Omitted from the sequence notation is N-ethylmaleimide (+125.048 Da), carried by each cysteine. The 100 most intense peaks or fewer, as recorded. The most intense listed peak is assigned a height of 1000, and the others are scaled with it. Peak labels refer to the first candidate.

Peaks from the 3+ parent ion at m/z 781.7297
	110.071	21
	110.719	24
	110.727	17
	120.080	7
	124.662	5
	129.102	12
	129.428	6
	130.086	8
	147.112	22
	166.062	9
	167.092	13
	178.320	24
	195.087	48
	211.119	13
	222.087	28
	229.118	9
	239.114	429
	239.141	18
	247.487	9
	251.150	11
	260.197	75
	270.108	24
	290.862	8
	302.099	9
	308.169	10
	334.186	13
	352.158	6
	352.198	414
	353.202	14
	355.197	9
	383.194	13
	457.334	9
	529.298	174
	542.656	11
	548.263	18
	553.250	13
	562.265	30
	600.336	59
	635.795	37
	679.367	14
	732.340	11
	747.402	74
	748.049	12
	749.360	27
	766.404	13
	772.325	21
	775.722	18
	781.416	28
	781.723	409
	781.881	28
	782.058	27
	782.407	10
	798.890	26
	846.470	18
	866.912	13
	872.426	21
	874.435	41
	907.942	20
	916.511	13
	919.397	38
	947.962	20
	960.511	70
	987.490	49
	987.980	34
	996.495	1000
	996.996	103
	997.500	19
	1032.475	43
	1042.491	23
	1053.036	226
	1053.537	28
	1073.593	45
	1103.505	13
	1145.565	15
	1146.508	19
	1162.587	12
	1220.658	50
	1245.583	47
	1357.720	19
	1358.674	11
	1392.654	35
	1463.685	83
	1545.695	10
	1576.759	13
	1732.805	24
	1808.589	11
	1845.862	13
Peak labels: 147.11 y(1) +K | 260.20 y(2) +L | 529.30 y(5) +PGD | 600.34 y(6) +A | 747.40 y(7) +F | 846.47 y(8) +V | 960.51 y(9) +N | 1073.59 y(10) +I | 1220.66 y(11) +F | 1357.72 y(12) +H | 679.37 y(12)++ | 766.40 y(14)++ +SS | 874.44 y(16)++ +SE | 947.96 y(17)++ +F | 996.50 y(18)++ +P | 1053.04 y(19)++ +I | 748.05 y(20)+++ +H | 239.11 b(2) +TH | 352.20 b(3) +I | 562.27 b(10)++ | 635.80 b(11)++ +F | 749.36 b(13)++ +IN | 798.89 b(14)++ +V | 872.43 b(15)++ +F | 907.94 b(16)++ +A | 1042.49 b(19)++ +PGD | 129.10 y(1)-H2O | 130.09 y(1)-NH3 | 987.49 y(18)-H2O++ | 334.19 b(3)-H2O | 553.25 b(10)-H2O++ | 211.12 a(2) | 775.72 parent-H2O+++ | 229.12 internal DL | 251.15 internal HI | 270.11 internal PGD | 383.19 internal PGDL | 110.07 imm. H | 120.08 imm. F | 353.20 b(3) M+1 | 997.00 y(18)++ M+1 | 997.50 y(18)++ M+2 | 1053.54 y(19)++ M+1
Candidates, best first: {"THIPFSESSHFINVFAPGDLK": "99%"}
Molecular formula: C109H159N27O31
Monoisotopic mass: 2342.1695 Da
Backbone bonds with an ion: 16 of 20
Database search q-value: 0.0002
Observed mass: 2342.167 Da
Order not fixed by the main ion series: S6-E7, P17-D19

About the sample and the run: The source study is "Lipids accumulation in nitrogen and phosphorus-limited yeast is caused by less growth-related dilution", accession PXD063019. The study covers Yarrowia lipolytica and Rhodotorula toruloides. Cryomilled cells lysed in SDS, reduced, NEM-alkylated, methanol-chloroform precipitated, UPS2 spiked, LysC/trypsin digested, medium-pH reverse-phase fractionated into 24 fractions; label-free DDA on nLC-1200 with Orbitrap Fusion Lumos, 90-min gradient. Experimental condition: strain: IFO0880; material: cells; method: label-free data-dependent acquisition, Orbitrap Fusion Lumos. Cleaved with trypsin. How were the ions fragmented? By HCD.